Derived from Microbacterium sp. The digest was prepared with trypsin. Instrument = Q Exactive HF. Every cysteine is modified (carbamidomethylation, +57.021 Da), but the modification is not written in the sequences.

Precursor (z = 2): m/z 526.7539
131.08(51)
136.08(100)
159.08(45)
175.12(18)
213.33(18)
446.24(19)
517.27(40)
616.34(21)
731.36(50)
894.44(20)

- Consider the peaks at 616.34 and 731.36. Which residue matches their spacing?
  The peaks are 115.02 apart, matching aspartate (D) with residue mass 115.03.

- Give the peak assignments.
  175.12 y1, 446.24 y4, 517.27 y5, 616.34 y6, 731.36 y7, 894.44 y8, 159.08 b2, 131.08 a2, 136.08 imm. Y

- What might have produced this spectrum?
  SAYDVAVGDR [secure]

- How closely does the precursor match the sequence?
  Against the calculated m/z of 526.7540, the error is -0.2 ppm.

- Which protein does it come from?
  dUTP diphosphatase (dut, A0ACD4BAU4, Microbacterium maritypicum), residues 99 to 108.

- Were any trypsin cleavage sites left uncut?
  Missed sites: 0.

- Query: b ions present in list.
  b2.